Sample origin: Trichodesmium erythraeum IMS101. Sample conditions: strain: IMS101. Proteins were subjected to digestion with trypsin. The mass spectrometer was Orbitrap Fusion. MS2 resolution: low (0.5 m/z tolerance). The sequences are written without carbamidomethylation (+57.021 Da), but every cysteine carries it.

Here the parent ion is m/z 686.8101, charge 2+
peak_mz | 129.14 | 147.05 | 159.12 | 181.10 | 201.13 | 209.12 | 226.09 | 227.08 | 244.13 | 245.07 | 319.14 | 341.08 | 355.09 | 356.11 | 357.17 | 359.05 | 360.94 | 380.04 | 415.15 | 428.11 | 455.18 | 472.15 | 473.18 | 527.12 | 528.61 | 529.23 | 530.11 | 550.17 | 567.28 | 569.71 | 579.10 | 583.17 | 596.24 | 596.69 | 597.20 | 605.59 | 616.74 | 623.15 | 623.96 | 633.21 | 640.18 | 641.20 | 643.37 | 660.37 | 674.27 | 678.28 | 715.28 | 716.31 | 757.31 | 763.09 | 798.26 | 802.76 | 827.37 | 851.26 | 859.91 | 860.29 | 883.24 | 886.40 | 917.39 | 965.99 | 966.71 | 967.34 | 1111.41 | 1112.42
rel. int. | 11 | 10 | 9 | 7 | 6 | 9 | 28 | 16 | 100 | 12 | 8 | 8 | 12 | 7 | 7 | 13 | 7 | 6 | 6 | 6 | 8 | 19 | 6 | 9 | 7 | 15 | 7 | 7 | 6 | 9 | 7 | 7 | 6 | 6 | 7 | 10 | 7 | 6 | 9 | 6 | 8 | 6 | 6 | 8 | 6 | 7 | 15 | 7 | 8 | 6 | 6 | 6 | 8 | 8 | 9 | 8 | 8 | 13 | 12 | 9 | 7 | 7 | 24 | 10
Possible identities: {"QDENGNWGIDPK": "99%"}
Modifications: none; Calculated mass: 1371.6055 Da; Precursor error: +0.1 ppm; Cleavages seen: 8 of 11; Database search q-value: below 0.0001
Ion assignments:
244.13  y2
226.09  y2-H2O or b2-H2O
1111.41  b10-H2O or y10-H2O
472.15  y4
529.23  y5
715.28  y6
359.05  y3
886.40  y8
355.09  b3-H2O
129.14  y1-H2O
147.05  y1
159.12  imm(W)
527.12  b5-NH3
341.08  y3-H2O
640.18  b6-H2O
883.24  b8-H2O
455.18  y4-NH3
716.31  y6 isotope
530.11  y5 isotope
415.15  y7++
473.18  y4 isotope